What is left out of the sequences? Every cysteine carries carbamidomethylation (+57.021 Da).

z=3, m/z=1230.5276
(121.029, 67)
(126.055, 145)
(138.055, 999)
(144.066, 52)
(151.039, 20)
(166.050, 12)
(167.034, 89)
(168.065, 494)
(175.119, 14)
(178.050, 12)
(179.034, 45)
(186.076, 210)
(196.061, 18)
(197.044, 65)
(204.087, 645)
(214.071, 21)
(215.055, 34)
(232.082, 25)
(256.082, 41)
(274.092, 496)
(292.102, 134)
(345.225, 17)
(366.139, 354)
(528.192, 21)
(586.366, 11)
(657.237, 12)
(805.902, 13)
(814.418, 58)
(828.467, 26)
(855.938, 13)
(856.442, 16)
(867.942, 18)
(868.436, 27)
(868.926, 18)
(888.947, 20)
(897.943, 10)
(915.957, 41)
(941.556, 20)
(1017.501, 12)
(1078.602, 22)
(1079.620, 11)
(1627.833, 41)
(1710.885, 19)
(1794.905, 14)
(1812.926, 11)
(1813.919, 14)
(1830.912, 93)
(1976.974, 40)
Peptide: N[Glycan:HexNAc4Hex5Fuc1NeuAc1]SSNFHLNQLQGLR isolated at M+2 (prob. 90%)
Mods: an N-glycan of composition HexNAc4Hex5Fuc1NeuAc1 on N1
Elemental formula: C148H239N29O79
Cleavages seen: 6 of 13
Protein match: Lactotransferrin (Ltf, P08071)
Organism: Mus musculus
Neutral mass: 3688.561 Da (M+2 peak)
Order not fixed by the main ion series: N1-F5, N8-Q9, L10-Q11, G12-L13
Fragment ions: 138.055 is oxonium HexNAc fragment | 144.066 is oxonium HexNAc fragment | 168.065 is oxonium HexNAc-2H2O | 175.119 is y1 | 186.076 is oxonium HexNAc-H2O | 204.087 is oxonium HexNAc | 274.092 is oxonium NeuAc-H2O | 292.102 is oxonium NeuAc | 345.225 is y3 | 366.139 is oxonium HexHexNAc | 528.192 is oxonium Hex2HexNAc | 586.366 is y5 | 657.237 is oxonium HexHexNAcNeuAc | 814.418 is Y0²⁺ | 828.467 is y7 | 915.957 is Y1²⁺ | 941.556 is y8 | 1017.501 is Y2²⁺ | 1078.602 is y9 | 1627.833 is Y0 | 1830.912 is Y1 | 1976.974 is Y1+Fuc

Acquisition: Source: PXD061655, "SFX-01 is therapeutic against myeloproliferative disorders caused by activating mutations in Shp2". Source organism: Mus musculus. Conditions of this sample: material: CD11b+ myeloid bone marrow cells; genotype: Ptpn11 D61G heterozygous; time: 2 h; medium: serum-free medium; extract: TiO2-enriched phosphopeptides. Protease: trypsin. Recorded on Q Exactive.